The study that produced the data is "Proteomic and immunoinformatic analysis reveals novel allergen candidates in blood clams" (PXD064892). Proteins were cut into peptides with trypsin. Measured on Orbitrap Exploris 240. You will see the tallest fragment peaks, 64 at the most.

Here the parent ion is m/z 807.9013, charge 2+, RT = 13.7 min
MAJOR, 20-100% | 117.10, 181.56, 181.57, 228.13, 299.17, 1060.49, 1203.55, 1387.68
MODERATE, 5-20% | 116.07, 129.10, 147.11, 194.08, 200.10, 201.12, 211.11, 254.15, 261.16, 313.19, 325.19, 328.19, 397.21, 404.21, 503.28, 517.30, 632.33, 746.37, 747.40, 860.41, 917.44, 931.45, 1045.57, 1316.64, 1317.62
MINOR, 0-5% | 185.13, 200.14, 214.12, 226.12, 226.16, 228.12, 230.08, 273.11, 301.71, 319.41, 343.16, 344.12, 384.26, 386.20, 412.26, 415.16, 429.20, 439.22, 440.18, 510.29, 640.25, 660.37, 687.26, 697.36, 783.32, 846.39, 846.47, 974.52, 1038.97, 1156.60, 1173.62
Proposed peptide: VQALE[+14.0157]EANNDLE[+14.0157]NK, 90%
Modified residues: methylation on E5 and methylation on E12
Formula: C67H111N19O27
Theoretical neutral mass: 1613.7897 Da
Share of listed intensity explained: 53%
Bond coverage: 12 of 13
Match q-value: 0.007
Order not fixed by the main ion series: V1-Q2
Assigned peaks: y1 at 147.11; y2 at 261.16; y3 at 404.21; y4 at 517.30; y5 at 632.33; y6 at 746.37; y7 at 860.41; y8 at 931.45; y9 at 1060.49; y10 at 1203.55; y11 at 1316.64; y12 at 1387.68; b2 at 228.13; b3 at 299.17; b4 at 412.26; y1-H2O at 129.10; y3-H2O at 386.20; b2-NH3 at 211.11; a2 at 200.14; a4 at 384.26; int(AL) at 185.13; int(QA) at 200.10; int(ND) at 230.08; int(E[+14.0157]E) at 273.11; int(QAL) at 313.19; int(ALE[+14.0157]) at 328.19; int(NDL) at 343.16; int(NND) at 344.12; int(ANND) at 415.16